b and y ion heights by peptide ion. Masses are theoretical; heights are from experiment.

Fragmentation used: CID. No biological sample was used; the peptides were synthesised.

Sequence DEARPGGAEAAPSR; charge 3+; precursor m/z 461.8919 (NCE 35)
180.106: 0.080 y_3++
215.624: 0.030 y_4++
245.077: 0.270 b_2
251.143: 0.040 y_5++
262.151: 0.040 y_2
316.114: 0.070 b_3
342.159: 0.010 b_7++
351.182: 0.020 y_7++
359.204: 1.000 y_3
377.678: 0.160 b_8++
430.241: 0.450 y_4
442.199: 0.500 b_9++
456.730: 0.020 y_10++
472.215: 0.130 b_4
477.717: 0.540 b_10++
501.278: 0.430 y_5
513.236: 0.900 b_11++
534.781: 0.130 y_11++
561.762: 0.090 b_12++
570.299: 0.770 y_12++
630.321: 0.080 y_6
683.311: 0.020 b_7
754.348: 0.100 b_8
883.390: 0.060 b_9
954.428: 0.030 b_10
1025.465: 0.020 b_11

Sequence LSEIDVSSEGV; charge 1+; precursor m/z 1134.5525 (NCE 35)
330.166: 0.030 b_3
391.182: 0.020 y_4
443.250: 0.030 b_4
478.214: 0.080 y_5
558.277: 0.110 b_5
577.283: 0.130 y_6
657.345: 0.550 b_6
692.310: 0.120 y_7
744.377: 0.270 b_7
805.394: 0.100 y_8
831.409: 0.120 b_8
934.436: 0.050 y_9
960.452: 1.000 b_9
1017.474: 0.420 b_10

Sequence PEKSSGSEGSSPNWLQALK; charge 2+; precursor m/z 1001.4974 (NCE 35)
331.234: 0.090 y_3
355.198: 0.130 b_3
430.193: 0.010 b_9++
442.230: 0.170 b_4
459.293: 0.150 y_4
528.795: 0.020 y_9++
529.262: 0.050 b_5
572.377: 0.200 y_5
586.283: 0.070 b_6
622.773: 0.020 b_13++
673.315: 0.140 b_7
715.813: 0.030 b_14++
737.370: 0.010 y_14++
758.456: 0.190 y_6
772.355: 0.080 b_15++
780.886: 0.040 y_15++
802.358: 0.450 b_8
824.402: 0.050 y_16++
836.384: 0.090 b_16++
859.379: 0.170 b_9
871.903: 0.090 b_17++
872.499: 0.140 y_7
888.450: 1.000 y_17++
928.445: 0.320 b_18++
946.411: 0.320 b_10
952.971: 0.100 y_18++
969.552: 0.920 y_8
1033.443: 0.430 b_11
1056.584: 0.450 y_9
1130.496: 0.040 b_12
1143.616: 0.200 y_10
1200.637: 0.840 y_11
1244.539: 0.130 b_13
1329.680: 0.230 y_12
1416.712: 0.170 y_13
1430.618: 0.150 b_14
1473.733: 0.310 y_14
1543.702: 0.310 b_15
1560.765: 0.290 y_15
1647.797: 0.370 y_16
1671.761: 0.180 b_16
1742.798: 0.080 b_17
1775.892: 0.010 y_17
1855.882: 0.020 b_18

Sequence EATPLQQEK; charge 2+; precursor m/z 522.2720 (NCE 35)
201.087: 0.024 b_2
276.155: 0.024 y_2
302.135: 0.083 b_3
371.708: 1.000 y_6++
404.214: 0.131 y_3
422.232: 0.274 y_7++
532.273: 0.119 y_4
645.357: 0.024 y_5
742.409: 0.476 y_6
843.457: 0.083 y_7

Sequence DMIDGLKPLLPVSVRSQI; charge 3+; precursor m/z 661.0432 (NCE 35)
247.075: 0.030 b_2
345.201: 0.010 y_6++
347.193: 0.020 y_3
360.159: 0.020 b_3
435.723: 0.030 b_8++
443.261: 1.000 y_8++
475.186: 0.020 b_4
499.803: 0.030 y_9++
503.294: 0.070 y_4
532.207: 0.010 b_5
548.807: 0.150 b_10++
597.334: 0.130 b_11++
602.362: 0.120 y_5
604.872: 0.050 y_11++
645.291: 0.120 b_6
646.868: 0.120 b_12++
668.919: 0.050 y_12++
689.394: 0.400 y_6
690.384: 0.200 b_13++
725.461: 0.020 y_13++
753.972: 0.090 y_14++
773.386: 0.020 b_7
788.462: 0.090 y_7
811.485: 0.230 y_15++
817.969: 0.140 b_15++
861.485: 0.030 b_16++
868.027: 0.150 y_16++
870.439: 0.010 b_8
885.515: 0.290 y_8
925.514: 0.550 b_17++
983.523: 0.040 b_9
1096.607: 0.520 b_10

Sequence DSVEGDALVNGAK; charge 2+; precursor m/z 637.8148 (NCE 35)
275.171: 0.069 y_3
302.135: 0.103 b_3
389.214: 0.276 y_4
431.177: 0.207 b_4
487.251: 0.069 y_10++
488.199: 0.379 b_5
536.785: 0.345 y_11++
601.367: 0.276 y_6
603.226: 0.103 b_6
672.404: 0.241 y_7
674.263: 0.103 b_7
787.431: 0.517 y_8
844.452: 0.759 y_9
886.415: 0.207 b_9
973.495: 1.000 y_10
1000.458: 0.069 b_10
1057.480: 0.069 b_11
1128.517: 0.103 b_12